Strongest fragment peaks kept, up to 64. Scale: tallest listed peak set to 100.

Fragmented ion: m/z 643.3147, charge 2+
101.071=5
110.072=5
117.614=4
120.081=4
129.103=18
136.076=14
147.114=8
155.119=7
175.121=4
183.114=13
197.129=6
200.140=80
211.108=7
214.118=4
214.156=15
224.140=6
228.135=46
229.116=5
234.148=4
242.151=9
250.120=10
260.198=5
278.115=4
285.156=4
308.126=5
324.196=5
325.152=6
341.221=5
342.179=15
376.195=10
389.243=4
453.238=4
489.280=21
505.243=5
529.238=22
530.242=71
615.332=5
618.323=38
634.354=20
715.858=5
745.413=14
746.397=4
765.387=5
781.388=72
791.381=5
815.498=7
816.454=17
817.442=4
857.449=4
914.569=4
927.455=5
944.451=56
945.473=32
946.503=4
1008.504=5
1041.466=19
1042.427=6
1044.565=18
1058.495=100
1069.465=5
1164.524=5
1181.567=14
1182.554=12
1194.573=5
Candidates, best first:
#1 NLNYYELNSR - very strong
Chemical formula: C56H84N16O19
Theoretical neutral mass: 1284.6099 Da
Precursor mass error: +3.9 ppm
Explained intensity: 54%
Backbone bonds with an ion: 7 of 9
Observed mass: 1284.615 Da
Interpreted peaks: y1 at 175.121, y3 at 376.195, y4 at 489.280, y5 at 618.323, y6 at 781.388, y7 at 944.451, y8 at 1058.495, b2 at 228.135, b3 at 342.179, b4 at 505.243, y8-NH3 at 1041.466, b2-NH3 at 211.108, b3-NH3 at 325.152, a2 at 200.140, int NY-CO at 250.120, int NY at 278.115, imm Y at 136.076
Looks chimeric with: QLVEAGAEVEIK (2+, m/z 643.35): y1 at 147.114, b2 at 242.151, y2 at 260.198, b3 at 341.221, y3 at 389.243, y7 at 745.413, y8 at 816.454, y10 at 1044.565

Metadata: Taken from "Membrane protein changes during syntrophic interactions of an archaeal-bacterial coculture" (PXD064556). The study's record names Nitratidesulfovibrio vulgaris str. Hildenborough and Methanococcus maripaludis S2. Protease used: trypsin. Setup: Orbitrap Exploris 480, HCD.